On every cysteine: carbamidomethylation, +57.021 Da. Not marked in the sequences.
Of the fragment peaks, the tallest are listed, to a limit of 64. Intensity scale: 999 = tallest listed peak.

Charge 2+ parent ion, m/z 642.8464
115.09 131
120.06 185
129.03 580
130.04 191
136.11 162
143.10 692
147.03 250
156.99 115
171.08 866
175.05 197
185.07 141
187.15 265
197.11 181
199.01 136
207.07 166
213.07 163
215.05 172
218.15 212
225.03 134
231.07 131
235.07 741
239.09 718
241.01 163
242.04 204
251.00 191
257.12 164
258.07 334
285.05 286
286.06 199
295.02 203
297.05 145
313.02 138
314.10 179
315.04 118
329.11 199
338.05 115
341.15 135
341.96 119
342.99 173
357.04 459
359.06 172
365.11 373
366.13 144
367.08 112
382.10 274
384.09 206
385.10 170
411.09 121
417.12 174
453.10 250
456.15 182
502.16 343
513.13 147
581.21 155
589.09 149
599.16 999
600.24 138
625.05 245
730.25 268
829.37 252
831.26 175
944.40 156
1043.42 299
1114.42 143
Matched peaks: y1 = 147.03, y2 = 218.15, y3 = 365.11, y4 = 502.16, y5 = 599.16, y6 = 730.25, y7 = 829.37, y9 = 1043.42, y10 = 1114.42, b2 = 171.08, b3 = 242.04, b4 = 357.04, b5 = 456.15, y1-H2O = 129.03, y5-H2O = 581.21, a2 = 143.10, a4 = 329.11, imm. F = 120.06, y5 M+1 = 600.24
Top hit: VAADVVMPHFAK (very strong)
PTMs: none; Monoisotopic mass: 1283.6696 Da; Precursor error: +6.7 ppm; Order taken from the database: V1-A2

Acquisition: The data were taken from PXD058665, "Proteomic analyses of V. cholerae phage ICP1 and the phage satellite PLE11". Organisms in this study: Vibrio cholerae O1 biovar El Tor str. N16961 and Vibrio phage ICP1_2006_E. The sample: strain: ICP1_2006_Dha_E deltaCRISPR deltacas2-3; material: purified ICP1 virions; genotype: PLE-negative host; treatment: infection with ICP1_2006_Dha_E deltaCRISPR deltacas2-3 at MOI 2.5. Protein digestion was performed with trypsin. Acquisition: HCD on Orbitrap Fusion Lumos. The fragment scans are low resolution (about ±0.5 m/z).